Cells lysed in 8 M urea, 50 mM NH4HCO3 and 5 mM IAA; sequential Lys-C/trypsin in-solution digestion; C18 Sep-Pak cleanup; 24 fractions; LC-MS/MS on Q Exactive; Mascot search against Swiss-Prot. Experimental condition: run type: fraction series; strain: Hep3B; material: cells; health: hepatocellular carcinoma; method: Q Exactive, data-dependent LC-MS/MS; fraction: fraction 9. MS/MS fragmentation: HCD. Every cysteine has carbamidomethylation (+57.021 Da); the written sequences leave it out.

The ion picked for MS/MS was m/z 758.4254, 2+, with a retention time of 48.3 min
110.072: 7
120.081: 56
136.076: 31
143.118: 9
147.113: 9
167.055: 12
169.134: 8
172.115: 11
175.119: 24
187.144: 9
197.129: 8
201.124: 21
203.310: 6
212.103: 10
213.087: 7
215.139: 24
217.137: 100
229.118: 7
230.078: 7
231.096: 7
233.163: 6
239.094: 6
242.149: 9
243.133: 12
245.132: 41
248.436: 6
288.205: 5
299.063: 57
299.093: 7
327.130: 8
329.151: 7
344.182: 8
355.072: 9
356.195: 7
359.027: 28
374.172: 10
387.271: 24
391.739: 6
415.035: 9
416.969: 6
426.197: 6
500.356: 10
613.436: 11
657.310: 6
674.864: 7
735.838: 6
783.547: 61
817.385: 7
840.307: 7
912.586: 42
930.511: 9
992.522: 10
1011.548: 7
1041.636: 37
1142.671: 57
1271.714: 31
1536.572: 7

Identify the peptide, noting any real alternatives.
- MLETEEGILLLVR (prob. 99%)

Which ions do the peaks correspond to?
175.119: y1 +R
387.271: y3 +LV
500.356: y4 +L
613.436: y5 +L
783.547: y7 +GI
912.586: y8 +E
1041.636: y9 +E
1142.671: y10 +T
1271.714: y11 +E
245.132: b2 +ML
374.172: b3 +E
217.137: a2
213.087: int. ET-H2O
215.139: int. LE-CO
231.096: int. ET
243.133: int. LE
344.182: int. LET

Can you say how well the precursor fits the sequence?
That is an error of -1.0 ppm, since the calculated m/z is 758.4262.

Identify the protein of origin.
Protein diaphanous homolog 1 (DIAPH1, O60610), residues 234 to 246.

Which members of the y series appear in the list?
y1, y3, y4, y5, y7, y8, y9, y10 and y11.